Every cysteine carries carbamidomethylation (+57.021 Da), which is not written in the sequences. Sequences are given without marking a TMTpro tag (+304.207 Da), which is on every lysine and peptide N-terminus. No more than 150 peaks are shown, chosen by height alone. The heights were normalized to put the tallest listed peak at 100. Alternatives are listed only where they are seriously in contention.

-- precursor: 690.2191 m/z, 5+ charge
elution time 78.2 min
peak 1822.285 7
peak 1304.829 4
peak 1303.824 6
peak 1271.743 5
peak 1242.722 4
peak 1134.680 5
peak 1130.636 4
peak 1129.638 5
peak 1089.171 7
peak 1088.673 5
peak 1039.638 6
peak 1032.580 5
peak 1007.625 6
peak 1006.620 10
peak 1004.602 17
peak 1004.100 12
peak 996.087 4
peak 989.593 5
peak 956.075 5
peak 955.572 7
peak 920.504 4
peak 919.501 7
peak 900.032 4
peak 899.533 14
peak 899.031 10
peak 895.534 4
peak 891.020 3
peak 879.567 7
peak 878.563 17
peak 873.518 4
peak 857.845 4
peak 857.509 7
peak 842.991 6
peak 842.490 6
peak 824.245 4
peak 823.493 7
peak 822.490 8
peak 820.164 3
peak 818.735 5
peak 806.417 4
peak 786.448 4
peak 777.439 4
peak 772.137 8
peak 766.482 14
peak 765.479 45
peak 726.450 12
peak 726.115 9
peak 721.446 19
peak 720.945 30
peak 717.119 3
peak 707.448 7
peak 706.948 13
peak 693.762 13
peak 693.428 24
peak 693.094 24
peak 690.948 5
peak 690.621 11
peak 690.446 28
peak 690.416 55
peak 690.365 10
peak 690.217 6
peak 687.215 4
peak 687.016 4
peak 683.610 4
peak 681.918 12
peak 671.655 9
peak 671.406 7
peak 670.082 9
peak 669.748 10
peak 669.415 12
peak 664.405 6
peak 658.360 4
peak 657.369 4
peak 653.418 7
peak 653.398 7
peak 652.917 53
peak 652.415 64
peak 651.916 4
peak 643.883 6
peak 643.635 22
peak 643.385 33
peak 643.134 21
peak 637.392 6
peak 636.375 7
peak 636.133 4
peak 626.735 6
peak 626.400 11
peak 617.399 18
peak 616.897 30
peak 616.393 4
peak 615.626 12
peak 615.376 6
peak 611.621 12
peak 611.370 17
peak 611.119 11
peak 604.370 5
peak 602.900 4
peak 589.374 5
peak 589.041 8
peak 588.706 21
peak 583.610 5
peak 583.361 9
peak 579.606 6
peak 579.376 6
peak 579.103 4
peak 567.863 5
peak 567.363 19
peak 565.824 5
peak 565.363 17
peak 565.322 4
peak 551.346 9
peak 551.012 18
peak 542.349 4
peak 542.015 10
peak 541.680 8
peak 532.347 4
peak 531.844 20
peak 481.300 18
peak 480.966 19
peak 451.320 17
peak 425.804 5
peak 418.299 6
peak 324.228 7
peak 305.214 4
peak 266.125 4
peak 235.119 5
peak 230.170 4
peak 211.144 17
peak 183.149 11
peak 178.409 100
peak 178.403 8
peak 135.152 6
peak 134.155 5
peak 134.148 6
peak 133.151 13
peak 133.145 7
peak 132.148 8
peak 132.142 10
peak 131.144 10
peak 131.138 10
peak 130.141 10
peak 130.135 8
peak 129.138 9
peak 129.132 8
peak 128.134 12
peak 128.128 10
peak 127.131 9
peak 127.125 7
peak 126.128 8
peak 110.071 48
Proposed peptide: IKPDAVAHPLILEAVHQQILSNK (near certain, 99%)
Modifications: only the fixed ones
Calculated monoisotopic mass: 3446.0595 Da
Mass error: -0.1 ppm
Explained intensity: 62%
Cleavages seen: 20 of 22
Protein: Nucleoside diphosphate kinase 6 (NME6, O75414)
Position in protein: 18-40
Organism: Homo sapiens
Neutral mass: 3446.059 Da
Specificity: one end was not made by the enzyme
Interpreted peaks: imm. H = 110.071, reporter ion = 126.128, reporter ion = 127.125, reporter ion = 127.131, reporter ion = 128.128, reporter ion = 128.134, reporter ion = 129.132, reporter ion = 129.138, reporter ion = 130.135, reporter ion = 130.141, reporter ion = 131.138, reporter ion = 131.144, reporter ion = 132.142, reporter ion = 132.148, reporter ion = 133.145, reporter ion = 133.151, reporter ion = 134.148, reporter ion = 134.155, reporter ion = 135.152, int. PL-CO = 183.149, int. PL = 211.144, int. HP = 235.119, int. HQ = 266.125, tag ion = 305.214, int. PLI = 324.228, b1 = 418.299, b2 2+ = 425.804, y1 = 451.320, b8 3+ = 480.966, b8 3+ M+1 = 481.300, b4 2+ = 531.844, b4 2+ M+1 = 532.347, b10 3+ = 551.012, b10 3+ M+1 = 551.346, y2 = 565.363, b5 2+ = 567.363, b5 2+ M+1 = 567.863, b11 3+ = 588.706, b11 3+ M+1 = 589.041, b11 3+ M+2 = 589.374, b6 2+ = 616.897, b6 2+ M+1 = 617.399, b12 3+ = 626.400, b12 3+ M+1 = 626.735, y8 2+ = 636.375, y14 3+ = 637.392, b7 2+ = 652.415, b7 2+ M+1 = 652.917, b7 2+ M+2 = 653.418, b13 3+ = 669.415, b13 3+ M+1 = 669.748, b13 3+ M+2 = 670.082, prec 5+ = 690.217, b14 3+ = 693.094, b14 3+ M+1 = 693.428, b14 3+ M+2 = 693.762, b8 2+ = 720.945, b8 2+ M+1 = 721.446, b15 3+ = 726.115, b15 3+ M+1 = 726.450, y4 = 765.479, y4 M+1 = 766.482, y11-NH3 2+ = 777.439, y12 2+ = 842.490, y12 2+ M+1 = 842.991, y5 = 878.563, y5 M+1 = 879.567, y13 2+ = 899.031, y13 2+ M+1 = 899.533, y13 2+ M+2 = 900.032, y14 2+ = 955.572, y14 2+ M+1 = 956.075, y6-NH3 = 989.593, y15 2+ = 1004.100, y15 2+ M+1 = 1004.602, y6 = 1006.620, y6 M+1 = 1007.625, b15 2+ = 1088.673, b15 2+ M+1 = 1089.171, y7 = 1134.680, y8 = 1271.743, b7 = 1303.824, b7 M+1 = 1304.829

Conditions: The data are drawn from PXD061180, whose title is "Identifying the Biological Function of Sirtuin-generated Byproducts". The origin of the sample is Homo sapiens. Conditions of this sample: strain: HCT116; material: cell lysate; extract: soluble fraction after 48-58 °C heat gradient; multiplexed treatments: water control, O-acetyl-ADP-ribose, ADP-ribose, nicotinamide, NAD, AMP (1 mM each). Enzyme: trypsin. Spectra were recorded on Orbitrap Fusion Lumos using HCD fragmentation.